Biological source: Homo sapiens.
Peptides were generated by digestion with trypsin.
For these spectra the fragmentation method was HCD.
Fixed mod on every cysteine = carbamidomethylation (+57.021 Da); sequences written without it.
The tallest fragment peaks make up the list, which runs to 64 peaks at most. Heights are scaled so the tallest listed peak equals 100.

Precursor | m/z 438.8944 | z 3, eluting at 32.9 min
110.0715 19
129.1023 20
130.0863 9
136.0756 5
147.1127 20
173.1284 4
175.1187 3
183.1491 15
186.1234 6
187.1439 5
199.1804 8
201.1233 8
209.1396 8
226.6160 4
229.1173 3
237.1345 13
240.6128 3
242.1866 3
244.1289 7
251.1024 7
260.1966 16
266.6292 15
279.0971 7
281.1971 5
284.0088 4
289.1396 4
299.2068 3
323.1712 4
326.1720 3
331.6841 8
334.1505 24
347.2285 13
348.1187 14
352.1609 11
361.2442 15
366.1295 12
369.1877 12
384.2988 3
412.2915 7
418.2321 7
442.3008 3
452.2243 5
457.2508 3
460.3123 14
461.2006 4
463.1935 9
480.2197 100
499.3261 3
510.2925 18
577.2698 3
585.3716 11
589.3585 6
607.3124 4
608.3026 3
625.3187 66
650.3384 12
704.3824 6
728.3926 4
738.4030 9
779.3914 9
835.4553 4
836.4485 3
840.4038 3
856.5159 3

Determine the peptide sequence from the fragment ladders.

With a charge of 3+, the precursor at m/z 438.8944 amounts to 1313.661 Da as a neutral molecule.

Series: y; read from: C-terminus; start: water plus a proton (19.018):
y1 147.1127: +128.0949 = K
y2 260.1966: +113.0839 = L/I
y3 347.2285: +87.0319 = S
y4 510.2925: +163.0640 = Y
y5 625.3187: +115.0262 = D
y6 738.4030: +113.0843 = L/I
y7 835.4553: +97.0523 = P
The last y ion falls 479.21 short of MH+, which corresponds to a stretch of undetermined residues

b-ion ladder, read starting at the N-terminus, from a single proton (1.007):
b2 237.1345: +236.1272 = a gap that could be H + V
b3 352.1609: +115.0264 = D
b4 480.2197: +128.0588 = Q
b5 577.2698: +97.0501 = P

So far the sequence reads {236.1272}DQPLDYSLK, with masses in place of the unread parts. L is written for L/I.

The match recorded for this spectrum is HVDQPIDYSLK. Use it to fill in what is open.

236.1272 = HV (calculated 236.127)
Calculated mass 1313.662 Da; observed 1313.661 Da.

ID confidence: 0.99
Peak labels:
- b4, 480.22
- y5, 625.32
- b3-H2O, 334.15
- y1, 147.11
- y1-H2O, 129.10
- Imm-H, 110.07
- y4, 510.29
- y2, 260.20
- int. DYS-H2O, 348.12
- b2, 237.13
- y3, 347.23
- int. DYS, 366.13
- b3, 352.16
- y1-NH3, 130.09
- y6, 738.40
- b4-NH3, 463.19
- int. SL, 201.12
- a2, 209.14
- int. DY, 279.10
- y7++, 418.23
- int. YS, 251.10
- Imm-Y, 136.08
- a4, 452.22
- y5-H2O, 607.31
- int. SL-CO, 173.13
- y7, 835.46
- b5++, 289.14
- b5, 577.27
- int. ID, 229.12
- b4++, 240.61
- int. PID, 326.17
- y2-H2O, 242.19